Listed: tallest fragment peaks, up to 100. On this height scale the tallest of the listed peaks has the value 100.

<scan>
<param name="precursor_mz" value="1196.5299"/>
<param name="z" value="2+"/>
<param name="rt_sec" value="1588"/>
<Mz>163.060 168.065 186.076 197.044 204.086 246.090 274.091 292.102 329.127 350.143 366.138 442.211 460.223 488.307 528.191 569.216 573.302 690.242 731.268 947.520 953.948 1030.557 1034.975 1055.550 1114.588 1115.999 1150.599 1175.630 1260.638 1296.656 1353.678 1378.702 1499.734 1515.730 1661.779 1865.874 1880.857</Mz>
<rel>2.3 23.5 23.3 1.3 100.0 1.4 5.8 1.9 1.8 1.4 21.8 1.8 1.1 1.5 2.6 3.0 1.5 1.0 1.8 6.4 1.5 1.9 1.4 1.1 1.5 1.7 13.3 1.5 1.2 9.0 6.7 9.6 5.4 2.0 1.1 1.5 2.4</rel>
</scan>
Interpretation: NMTLLVEK, glycosylated (about 1445 Da of glycan, composition uncertain)
How sure: probable, 90%
Not ruled out: nothing close
Peak assignments:
HexNAc-2H2O oxonium	168.07
HexNAc-H2O oxonium	186.08
HexNAc oxonium	204.09
b2	246.09
b3-H2O	329.13
HexHexNAc oxonium	366.14
b4-H2O	442.21
b4	460.22
y4	488.31
Hex2HexNAc oxonium	528.19
b5	573.30
Y0	947.52
Y1	1150.60
Y1+Fuc	1296.66
Y2	1353.68
Y2+Fuc	1499.73
Y3	1515.73

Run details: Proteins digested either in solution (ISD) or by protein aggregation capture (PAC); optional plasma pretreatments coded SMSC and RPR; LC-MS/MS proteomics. The proteins were cleaved with trypsin. Fragmented using HCD.